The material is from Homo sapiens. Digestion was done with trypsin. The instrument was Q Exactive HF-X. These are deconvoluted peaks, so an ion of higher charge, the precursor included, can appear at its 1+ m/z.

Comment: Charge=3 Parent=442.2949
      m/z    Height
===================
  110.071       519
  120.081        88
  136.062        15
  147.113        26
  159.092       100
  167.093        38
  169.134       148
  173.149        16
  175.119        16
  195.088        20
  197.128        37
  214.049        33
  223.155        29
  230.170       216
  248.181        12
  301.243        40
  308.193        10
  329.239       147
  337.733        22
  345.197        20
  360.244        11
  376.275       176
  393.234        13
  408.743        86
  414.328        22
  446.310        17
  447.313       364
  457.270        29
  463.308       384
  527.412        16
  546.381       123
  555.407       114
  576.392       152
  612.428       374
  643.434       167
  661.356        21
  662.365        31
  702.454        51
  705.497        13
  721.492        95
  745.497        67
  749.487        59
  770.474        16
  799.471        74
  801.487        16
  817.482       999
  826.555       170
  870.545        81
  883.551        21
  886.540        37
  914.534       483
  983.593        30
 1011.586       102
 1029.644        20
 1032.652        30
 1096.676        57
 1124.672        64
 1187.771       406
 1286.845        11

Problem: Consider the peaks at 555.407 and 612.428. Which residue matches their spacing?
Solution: Taking the difference yields 57.021, in agreement with glycine (G), residue mass 57.021.

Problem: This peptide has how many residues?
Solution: Length: 8 residues.

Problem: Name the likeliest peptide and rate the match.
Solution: (tmt)-VLIGHISK(tmt) - confident, 99%

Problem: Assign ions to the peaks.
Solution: immonium H 110.071, y2-H2O++ 223.155, cleaved tag 230.170, a1+ 301.243, b1+ 329.239, y1+ 376.275, a2+ 414.328, y2+ 463.308, a3+ 527.412, b3+ 555.407, y3+ 576.392, b4+ 612.428, a5+ 721.492, b5+ 749.487, y5+ 770.474, y6+ 883.551

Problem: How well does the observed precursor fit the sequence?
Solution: Compared with the calculated m/z (442.2954), the error amounts to -1.2 ppm.